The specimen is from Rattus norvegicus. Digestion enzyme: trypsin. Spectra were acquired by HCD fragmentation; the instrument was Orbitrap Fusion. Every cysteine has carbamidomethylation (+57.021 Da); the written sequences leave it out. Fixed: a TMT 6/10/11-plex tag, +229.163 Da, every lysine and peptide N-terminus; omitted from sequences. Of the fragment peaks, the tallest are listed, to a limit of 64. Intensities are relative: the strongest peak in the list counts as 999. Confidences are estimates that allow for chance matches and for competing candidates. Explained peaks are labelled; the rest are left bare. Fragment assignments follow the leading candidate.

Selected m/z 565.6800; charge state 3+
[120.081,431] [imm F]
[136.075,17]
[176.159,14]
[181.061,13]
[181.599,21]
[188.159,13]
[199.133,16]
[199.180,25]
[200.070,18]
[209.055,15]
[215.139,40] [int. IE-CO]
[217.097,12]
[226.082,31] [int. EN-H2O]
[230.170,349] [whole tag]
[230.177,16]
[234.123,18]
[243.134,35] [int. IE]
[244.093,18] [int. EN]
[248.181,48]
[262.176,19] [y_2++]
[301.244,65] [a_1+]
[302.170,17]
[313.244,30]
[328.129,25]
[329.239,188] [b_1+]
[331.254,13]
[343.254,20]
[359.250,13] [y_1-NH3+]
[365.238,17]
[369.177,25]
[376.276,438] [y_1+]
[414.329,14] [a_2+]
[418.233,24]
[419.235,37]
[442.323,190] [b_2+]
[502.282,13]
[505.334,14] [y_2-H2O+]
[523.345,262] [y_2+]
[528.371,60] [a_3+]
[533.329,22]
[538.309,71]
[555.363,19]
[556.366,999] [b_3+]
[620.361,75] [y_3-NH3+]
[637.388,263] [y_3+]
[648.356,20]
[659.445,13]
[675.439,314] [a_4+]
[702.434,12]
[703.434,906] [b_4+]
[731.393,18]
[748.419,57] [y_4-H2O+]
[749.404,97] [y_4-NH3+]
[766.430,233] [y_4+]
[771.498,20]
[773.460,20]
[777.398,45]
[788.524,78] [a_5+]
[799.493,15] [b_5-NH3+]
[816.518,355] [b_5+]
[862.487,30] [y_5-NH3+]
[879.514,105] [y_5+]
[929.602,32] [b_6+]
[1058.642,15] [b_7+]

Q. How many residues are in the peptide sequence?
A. 10 residues long.

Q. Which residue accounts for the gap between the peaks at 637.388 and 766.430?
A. With a residue mass of 129.043, glutamate (E) matches the gap of 129.042.

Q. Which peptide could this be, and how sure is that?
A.
1) VLNFLIENFK - 99%

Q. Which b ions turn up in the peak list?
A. b1, b2, b3, b4, b5, b6 and b7.

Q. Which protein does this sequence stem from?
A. VPS39 subunit of HOPS complex (Vps39, A0A0G2KA50), residues 586 to 595.

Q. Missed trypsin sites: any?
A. None were missed.

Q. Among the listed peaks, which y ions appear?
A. y1, y2, y3, y4 and y5.